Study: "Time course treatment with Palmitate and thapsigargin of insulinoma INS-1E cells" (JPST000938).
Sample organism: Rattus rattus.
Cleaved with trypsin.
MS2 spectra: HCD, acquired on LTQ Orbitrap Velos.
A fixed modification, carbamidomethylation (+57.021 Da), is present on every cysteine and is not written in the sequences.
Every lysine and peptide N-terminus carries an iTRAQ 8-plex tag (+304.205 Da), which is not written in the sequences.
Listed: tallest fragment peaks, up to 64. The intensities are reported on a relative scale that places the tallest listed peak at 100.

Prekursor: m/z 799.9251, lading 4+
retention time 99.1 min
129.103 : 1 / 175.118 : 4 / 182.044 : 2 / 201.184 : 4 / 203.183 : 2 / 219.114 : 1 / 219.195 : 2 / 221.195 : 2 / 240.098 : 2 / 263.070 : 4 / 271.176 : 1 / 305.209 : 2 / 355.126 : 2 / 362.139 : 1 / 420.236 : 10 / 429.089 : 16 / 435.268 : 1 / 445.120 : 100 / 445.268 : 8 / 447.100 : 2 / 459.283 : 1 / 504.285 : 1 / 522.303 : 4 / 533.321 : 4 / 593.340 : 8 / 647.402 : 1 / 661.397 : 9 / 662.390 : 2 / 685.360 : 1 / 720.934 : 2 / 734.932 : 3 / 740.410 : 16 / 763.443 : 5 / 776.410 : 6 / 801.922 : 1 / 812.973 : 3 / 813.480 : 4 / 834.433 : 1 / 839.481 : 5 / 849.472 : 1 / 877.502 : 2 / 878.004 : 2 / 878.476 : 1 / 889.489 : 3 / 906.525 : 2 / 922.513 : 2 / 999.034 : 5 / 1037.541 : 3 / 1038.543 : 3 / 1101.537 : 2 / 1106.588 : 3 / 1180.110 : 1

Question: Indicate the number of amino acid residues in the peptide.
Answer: 22 residues long.

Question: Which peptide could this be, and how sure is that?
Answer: DIQDLKFGVEQDVDM(+15.99)VFASFIR
Confidence: confident

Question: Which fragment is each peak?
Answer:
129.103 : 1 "n/a" / 175.118 : 4 "y1+" / 182.044 : 2 "n/a" / 201.184 : 4 "n/a" / 203.183 : 2 "n/a" / 219.114 : 1 "n/a" / 219.195 : 2 "n/a" / 221.195 : 2 "n/a" / 240.098 : 2 "n/a" / 263.070 : 4 "n/a" / 271.176 : 1 "y2-NH3+" / 305.209 : 2 "intact tag" / 355.126 : 2 "n/a" / 362.139 : 1 "internal-VDM(+15.99)" / 420.236 : 10 "b1+" / 429.089 : 16 "n/a" / 435.268 : 1 "y3+" / 445.120 : 100 "n/a" / 445.268 : 8 "n/a" / 447.100 : 2 "n/a" / 459.283 : 1 "n/a" / 504.285 : 1 "y4-H2O+" / 522.303 : 4 "y4+" / 533.321 : 4 "b2+" / 593.340 : 8 "y5+" / 647.402 : 1 "n/a" / 661.397 : 9 "n/a" / 662.390 : 2 "n/a" / 685.360 : 1 "n/a" / 720.934 : 2 "n/a" / 734.932 : 3 "b7++" / 740.410 : 16 "y6+" / 763.443 : 5 "b8++" / 776.410 : 6 "b4+" / 801.922 : 1 "n/a" / 812.973 : 3 "b9++" / 813.480 : 4 "b9++ isotope" / 834.433 : 1 "n/a" / 839.481 : 5 "y7+" / 849.472 : 1 "n/a" / 877.502 : 2 "b10++" / 878.004 : 2 "b10++ isotope" / 878.476 : 1 "n/a" / 889.489 : 3 "b5+" / 906.525 : 2 "n/a" / 922.513 : 2 "y8-CH4SO+" / 999.034 : 5 "b12++" / 1037.541 : 3 "y9-CH4SO+" / 1038.543 : 3 "y9-CH4SO+ isotope" / 1101.537 : 2 "y9+" / 1106.588 : 3 "n/a" / 1180.110 : 1 "n/a"

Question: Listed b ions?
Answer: b1, b2, b4, b5, b7, b8, b9, b10 and b12.

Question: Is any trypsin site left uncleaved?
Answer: The peptide has 1, after K6.

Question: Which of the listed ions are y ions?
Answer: y1, y3, y4, y5, y6, y7 and y9.